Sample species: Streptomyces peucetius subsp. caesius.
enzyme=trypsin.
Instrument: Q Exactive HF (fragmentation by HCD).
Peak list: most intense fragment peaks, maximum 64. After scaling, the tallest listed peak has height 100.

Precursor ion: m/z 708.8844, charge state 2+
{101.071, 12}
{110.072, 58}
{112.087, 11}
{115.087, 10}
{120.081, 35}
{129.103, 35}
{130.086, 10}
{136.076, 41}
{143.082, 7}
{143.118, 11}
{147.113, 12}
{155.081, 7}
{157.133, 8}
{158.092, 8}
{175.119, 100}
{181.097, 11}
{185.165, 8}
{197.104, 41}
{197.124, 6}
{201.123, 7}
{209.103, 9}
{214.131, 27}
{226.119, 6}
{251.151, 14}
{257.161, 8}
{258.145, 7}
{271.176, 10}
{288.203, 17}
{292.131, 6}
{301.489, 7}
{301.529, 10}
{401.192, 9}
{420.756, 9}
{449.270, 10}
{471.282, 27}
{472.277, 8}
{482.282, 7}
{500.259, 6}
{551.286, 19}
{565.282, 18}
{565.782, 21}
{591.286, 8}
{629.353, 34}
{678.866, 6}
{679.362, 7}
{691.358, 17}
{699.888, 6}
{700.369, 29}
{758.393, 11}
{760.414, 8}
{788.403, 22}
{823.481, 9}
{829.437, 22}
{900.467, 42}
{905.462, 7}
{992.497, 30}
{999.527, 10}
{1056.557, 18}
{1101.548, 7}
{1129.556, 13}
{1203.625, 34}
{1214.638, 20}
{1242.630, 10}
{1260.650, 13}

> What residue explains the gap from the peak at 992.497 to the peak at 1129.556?
The observed gap, 137.059, agrees with the residue mass of histidine (H), 137.059.

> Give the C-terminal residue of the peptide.
R (arginine).

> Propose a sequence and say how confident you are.
GRFGVAAEFGHIR, 90%

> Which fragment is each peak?
  110.072 H immonium
  112.087 R-NH3 immonium
  115.087 int(AA-CO)
  120.081 F immonium
  143.082 int(AA)
  158.092 y1-NH3
  175.119 y1
  197.104 b2-NH3
  214.131 b2
  251.151 int(HI)
  271.176 y2-NH3
  288.203 y2
  401.192 b4-NH3
  482.282 y4
  500.259 b5-NH3
  565.282 b11^2
  565.782 b11^2+i
  629.353 y5
  700.369 p-NH3^2
  758.393 y6
  760.414 a8
  788.403 b8
  829.437 y7
  900.467 y8
  992.497 b10
  999.527 y9
  1056.557 y10
  1129.556 b11
  1203.625 y11
  1214.638 a12
  1242.630 b12

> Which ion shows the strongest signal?
m/z 175.119: y1, the last residue (R), charge 1+.